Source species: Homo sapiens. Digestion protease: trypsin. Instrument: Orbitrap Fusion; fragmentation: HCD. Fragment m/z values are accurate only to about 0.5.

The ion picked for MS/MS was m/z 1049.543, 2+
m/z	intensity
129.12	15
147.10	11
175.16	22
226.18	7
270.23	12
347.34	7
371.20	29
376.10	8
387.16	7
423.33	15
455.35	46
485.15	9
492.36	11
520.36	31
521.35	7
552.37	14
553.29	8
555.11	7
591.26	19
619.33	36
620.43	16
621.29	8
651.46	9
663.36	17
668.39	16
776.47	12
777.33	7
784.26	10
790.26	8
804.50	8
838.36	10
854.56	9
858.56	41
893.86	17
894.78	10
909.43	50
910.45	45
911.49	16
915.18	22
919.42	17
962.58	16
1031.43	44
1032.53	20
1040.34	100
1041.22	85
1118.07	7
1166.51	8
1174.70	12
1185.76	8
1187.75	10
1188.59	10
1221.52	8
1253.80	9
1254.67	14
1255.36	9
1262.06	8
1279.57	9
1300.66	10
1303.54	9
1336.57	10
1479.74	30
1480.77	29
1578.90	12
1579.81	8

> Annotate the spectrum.
1040.34 precursor-H2O++; 858.56 y(14)++; 619.33 b(6); 520.36 b(5); 1479.74 y(12); 1480.77 y(12) isotope; 915.18 y(15)++; 620.43 b(6) isotope; 129.12 y(1)-H2O; 423.33 y(3); 552.37 y(4); 270.23 b(3); 1578.90 y(13); 776.47 a(8); 1174.70 b(11); 147.10 y(1); 492.36 a(5); 1303.54 b(12); 1166.51 y(9); 790.26 y(13)++; 1579.81 y(13) isotope; 804.50 b(8); 521.35 b(5) isotope

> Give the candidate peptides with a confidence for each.
LGVLHVGQKLEEQDEFEK
Certainty: 99%

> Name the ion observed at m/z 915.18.
m/z: 915.18 | Ion: y(15)++ | Description: the last 15 residues (LHVGQKLEEQDEFEK), charge 2+

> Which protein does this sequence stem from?
Phosphatidylinositol-3-phosphatase SAC1 (SACM1L, Q9NTJ5), residues 415 to 432.

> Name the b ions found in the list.
b3, b5, b6, b8, b11 and b12.